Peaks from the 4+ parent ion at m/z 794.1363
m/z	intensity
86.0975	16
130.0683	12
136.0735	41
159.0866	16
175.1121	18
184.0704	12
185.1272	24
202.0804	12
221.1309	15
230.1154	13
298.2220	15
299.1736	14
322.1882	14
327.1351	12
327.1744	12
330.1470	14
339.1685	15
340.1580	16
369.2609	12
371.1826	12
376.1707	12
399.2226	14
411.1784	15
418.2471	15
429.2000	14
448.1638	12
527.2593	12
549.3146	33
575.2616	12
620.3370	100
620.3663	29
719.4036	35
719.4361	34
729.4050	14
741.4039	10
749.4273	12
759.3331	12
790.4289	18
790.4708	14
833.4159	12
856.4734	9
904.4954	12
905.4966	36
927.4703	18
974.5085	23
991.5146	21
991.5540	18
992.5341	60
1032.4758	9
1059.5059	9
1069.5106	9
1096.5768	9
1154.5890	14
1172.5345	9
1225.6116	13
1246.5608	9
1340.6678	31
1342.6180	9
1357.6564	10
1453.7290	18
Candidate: LALVDAGTGEC(+57.02)WTFAQLDAYSNAVANLFR
Conf.: fairly confident
Mods: carbamidomethylation on C11; Formula: C142H213N37O44S; Share of listed intensity explained: 45%; Source protein: Long-chain fatty acid transport protein 1 (SLC27A1, Q6PCB7); Position in protein: 93-121; Organism: Homo sapiens; Residues whose order the peaks leave open: L1-A2, L3-T8, G9-E10, C11-Q16, N26-L27, F28-R29
What each peak is:
86.0975	16	imm. L/I
130.0683	12	unassigned
136.0735	41	imm. Y
159.0866	16	unassigned
175.1121	18	unassigned
184.0704	12	unassigned
185.1272	24	b2
202.0804	12	unassigned
221.1309	15	unassigned
230.1154	13	unassigned
298.2220	15	unassigned
299.1736	14	unassigned
322.1882	14	y2
327.1351	12	unassigned
327.1744	12	unassigned
330.1470	14	unassigned
339.1685	15	unassigned
340.1580	16	unassigned
369.2609	12	unassigned
371.1826	12	unassigned
376.1707	12	unassigned
399.2226	14	internal-ALVD
411.1784	15	unassigned
418.2471	15	y3-NH3
429.2000	14	unassigned
448.1638	12	internal-C(+57.02)WT
527.2593	12	unassigned
549.3146	33	y4
575.2616	12	unassigned
620.3370	100	y5
620.3663	29	unassigned
719.4036	35	y6
719.4361	34	unassigned
729.4050	14	unassigned
741.4039	10	b8
749.4273	12	unassigned
759.3331	12	unassigned
790.4289	18	unassigned
790.4708	14	y7
833.4159	12	unassigned
856.4734	9	unassigned
904.4954	12	y8
905.4966	36	unassigned
927.4703	18	b10
974.5085	23	y9-NH3
991.5146	21	y9
991.5540	18	unassigned
992.5341	60	unassigned
1032.4758	9	unassigned
1059.5059	9	unassigned
1069.5106	9	b11-H2O
1096.5768	9	unassigned
1154.5890	14	y10
1172.5345	9	unassigned
1225.6116	13	y11
1246.5608	9	unassigned
1340.6678	31	y12
1342.6180	9	unassigned
1357.6564	10	unassigned
1453.7290	18	y13

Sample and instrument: Material from Homo sapiens was analysed. Peptides were generated by digestion with trypsin. Instrument used: TripleTOF 5600.